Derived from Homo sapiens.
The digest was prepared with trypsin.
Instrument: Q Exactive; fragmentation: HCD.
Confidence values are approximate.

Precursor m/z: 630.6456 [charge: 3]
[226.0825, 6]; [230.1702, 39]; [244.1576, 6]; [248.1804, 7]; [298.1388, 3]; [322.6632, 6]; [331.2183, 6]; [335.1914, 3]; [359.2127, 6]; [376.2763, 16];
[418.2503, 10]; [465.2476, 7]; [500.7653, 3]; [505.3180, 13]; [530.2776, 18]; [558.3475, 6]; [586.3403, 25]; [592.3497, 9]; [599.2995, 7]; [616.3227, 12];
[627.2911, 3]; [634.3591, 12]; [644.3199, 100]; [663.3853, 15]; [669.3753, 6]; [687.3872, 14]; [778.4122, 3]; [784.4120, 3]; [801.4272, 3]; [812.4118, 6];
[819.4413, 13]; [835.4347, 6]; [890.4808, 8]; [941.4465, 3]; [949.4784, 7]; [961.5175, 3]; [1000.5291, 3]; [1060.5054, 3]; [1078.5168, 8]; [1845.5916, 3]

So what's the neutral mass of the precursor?
Computed: 1888.915 Da. Method: (m/z − 1.00728) × 3.

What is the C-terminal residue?
D, aspartate.

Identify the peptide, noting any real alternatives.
{"[TMT6plex]-EGNNPAENGDAK[TMT6plex]TD": "99%"}

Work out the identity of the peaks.
intact tag = 230.1702 | internal-PAE = 298.1388 | a1 = 331.2183 | b1 = 359.2127 | b3 = 530.2776 | y3 = 592.3497 | a4 = 616.3227 | b4-NH3 = 627.2911 | b4 = 644.3199 | y4 = 663.3853 | y5 = 778.4122 | a6 = 784.4120 | b6 = 812.4118 | y6 = 835.4347 | b7 = 941.4465 | y7 = 949.4784 | y8-H2O = 1060.5054 | y8 = 1078.5168

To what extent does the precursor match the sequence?
The mass error is -1.0 ppm, as the calculated m/z is 630.6462.

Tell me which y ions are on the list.
y3, y4, y5, y6, y7 and y8.

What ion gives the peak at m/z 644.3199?
The m/z 644.3199 peak is b4, meaning the first 4 residues (EGNN), charge 1+.